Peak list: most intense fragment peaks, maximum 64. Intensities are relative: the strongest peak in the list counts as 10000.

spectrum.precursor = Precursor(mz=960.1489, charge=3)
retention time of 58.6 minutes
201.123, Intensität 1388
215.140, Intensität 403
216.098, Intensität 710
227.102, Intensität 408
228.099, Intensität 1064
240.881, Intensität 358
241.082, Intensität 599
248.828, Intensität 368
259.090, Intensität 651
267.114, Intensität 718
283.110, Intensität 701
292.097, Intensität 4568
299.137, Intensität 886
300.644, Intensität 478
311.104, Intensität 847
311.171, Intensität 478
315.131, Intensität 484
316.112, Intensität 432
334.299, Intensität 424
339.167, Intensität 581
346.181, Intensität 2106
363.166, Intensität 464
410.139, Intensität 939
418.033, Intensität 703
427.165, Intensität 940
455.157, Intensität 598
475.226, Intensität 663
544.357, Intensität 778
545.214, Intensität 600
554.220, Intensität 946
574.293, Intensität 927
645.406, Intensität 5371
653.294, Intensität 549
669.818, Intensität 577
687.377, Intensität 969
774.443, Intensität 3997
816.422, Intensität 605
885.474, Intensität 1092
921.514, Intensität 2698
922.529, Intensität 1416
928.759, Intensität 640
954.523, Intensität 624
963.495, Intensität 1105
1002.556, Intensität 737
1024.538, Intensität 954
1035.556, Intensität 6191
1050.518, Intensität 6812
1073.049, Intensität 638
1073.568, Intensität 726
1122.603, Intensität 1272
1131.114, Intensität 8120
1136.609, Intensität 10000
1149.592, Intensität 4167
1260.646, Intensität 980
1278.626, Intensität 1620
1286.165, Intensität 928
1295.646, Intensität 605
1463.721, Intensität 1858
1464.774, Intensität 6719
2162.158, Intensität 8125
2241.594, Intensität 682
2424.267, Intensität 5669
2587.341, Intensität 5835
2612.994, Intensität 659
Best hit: SGM(ox)YYVNQRWLGGTLTNFETIQKR
Confidence: very strong
Not ruled out: none
Chemical formula: C128H196N36O38S
Precursor mass error: +0.6 ppm
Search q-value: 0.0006
What each peak is: 544.357 [y(4)], 645.406 [y(5)], 774.443 [y(6)], 921.514 [y(7)], 1035.556 [y(8)], 1136.609 [y(9)], 1464.774 [y(13)], 1024.538 [y(17)(2+)], 2162.158 [y(18)], 1131.114 [y(19)(2+)], 2424.267 [y(20)], 2587.341 [y(21)], 292.097 [b(3)], 455.157 [b(4)], 1073.049 [y(18)-NH3(2+)], 1122.603 [y(19)-NH3(2+)], 228.099 [b(3)-CH4SO], 554.220 [b(5)-CH4SO], 653.294 [b(6)-CH4SO], 427.165 [a(4)], 215.140 [int. TL], 216.098 [int. TN], 283.110 [int. M(ox)Y-CO], 311.104 [int. M(ox)Y], 363.166 [int. TNF]

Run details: Sample details: organism: Bacillus sp. For digestion, trypsin was used.